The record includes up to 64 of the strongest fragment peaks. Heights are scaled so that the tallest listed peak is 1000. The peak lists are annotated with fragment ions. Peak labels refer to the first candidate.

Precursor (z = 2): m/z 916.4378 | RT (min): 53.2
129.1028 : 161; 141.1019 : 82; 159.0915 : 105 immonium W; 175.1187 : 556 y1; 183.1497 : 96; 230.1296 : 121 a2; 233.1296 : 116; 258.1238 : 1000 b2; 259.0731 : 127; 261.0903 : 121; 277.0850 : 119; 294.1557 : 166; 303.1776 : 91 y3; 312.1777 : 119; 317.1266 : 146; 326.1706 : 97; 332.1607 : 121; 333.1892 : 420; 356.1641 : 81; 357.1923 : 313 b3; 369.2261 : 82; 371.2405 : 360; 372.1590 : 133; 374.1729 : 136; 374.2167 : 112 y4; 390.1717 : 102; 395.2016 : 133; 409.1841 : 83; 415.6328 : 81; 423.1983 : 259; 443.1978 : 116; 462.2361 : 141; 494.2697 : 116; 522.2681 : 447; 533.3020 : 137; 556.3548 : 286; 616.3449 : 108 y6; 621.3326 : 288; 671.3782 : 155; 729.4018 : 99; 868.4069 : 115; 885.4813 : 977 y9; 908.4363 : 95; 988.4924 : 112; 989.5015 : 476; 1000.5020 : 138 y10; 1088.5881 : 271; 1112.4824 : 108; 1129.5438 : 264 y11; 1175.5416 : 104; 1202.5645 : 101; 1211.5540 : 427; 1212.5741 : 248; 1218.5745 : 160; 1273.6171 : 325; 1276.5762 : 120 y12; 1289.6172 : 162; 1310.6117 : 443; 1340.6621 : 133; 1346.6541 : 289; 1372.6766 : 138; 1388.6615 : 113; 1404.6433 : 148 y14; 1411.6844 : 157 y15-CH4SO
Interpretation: AWVAGAM(ox)EDPATLEAGAR (99%)
Molecular formula: C78H122N22O27S
Calculated mass: 1830.8570 Da
Precursor error: +2.2 ppm
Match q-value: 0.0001
Protein: Acyl-CoA dehydrogenase (MXAN_3978, Q1D5B5)
Protein positions: 477-494
Organism: Myxococcus xanthus
Residues the ladder does not order: A1-W2, G5-A6, P10-T12, L13-E14, G16-A17

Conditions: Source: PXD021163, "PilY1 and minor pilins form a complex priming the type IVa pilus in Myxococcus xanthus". Sample species: Myxococcus xanthus DK 1622. Experimental condition: strain: DK1622 derivative. Proteins were digested with trypsin. Source instrument: Q Exactive.